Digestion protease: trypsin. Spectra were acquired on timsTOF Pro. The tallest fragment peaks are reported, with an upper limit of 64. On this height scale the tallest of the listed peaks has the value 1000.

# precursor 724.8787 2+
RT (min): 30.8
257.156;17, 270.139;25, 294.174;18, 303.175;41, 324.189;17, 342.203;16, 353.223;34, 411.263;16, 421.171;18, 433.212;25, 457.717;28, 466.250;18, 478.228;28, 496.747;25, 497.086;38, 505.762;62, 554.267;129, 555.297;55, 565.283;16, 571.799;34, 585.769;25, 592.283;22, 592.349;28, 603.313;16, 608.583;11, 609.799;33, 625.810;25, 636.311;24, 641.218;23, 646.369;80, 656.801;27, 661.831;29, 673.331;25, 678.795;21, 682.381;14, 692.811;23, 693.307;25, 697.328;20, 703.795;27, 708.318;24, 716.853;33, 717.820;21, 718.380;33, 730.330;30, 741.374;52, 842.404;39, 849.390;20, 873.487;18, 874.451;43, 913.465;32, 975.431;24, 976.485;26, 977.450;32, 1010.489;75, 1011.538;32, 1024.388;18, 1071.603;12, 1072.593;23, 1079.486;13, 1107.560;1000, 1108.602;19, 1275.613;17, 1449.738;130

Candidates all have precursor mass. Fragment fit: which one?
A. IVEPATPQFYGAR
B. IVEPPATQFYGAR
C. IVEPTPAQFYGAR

IVEPPATQFYGAR, choice B. Matched b and y ions per candidate: 7 for A, 9 for B and 7 for C.

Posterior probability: 0.99
Matched peaks: y3 = 303.175, b3-H2O = 324.189, b3 = 342.203, y4 = 466.250, y9-H2O^2+ = 496.747, y9^2+ = 505.762, y11-H2O^2+ = 609.799, y6 = 741.374, y7 = 842.404, y8 = 913.465, y9 = 1010.489, y10 = 1107.560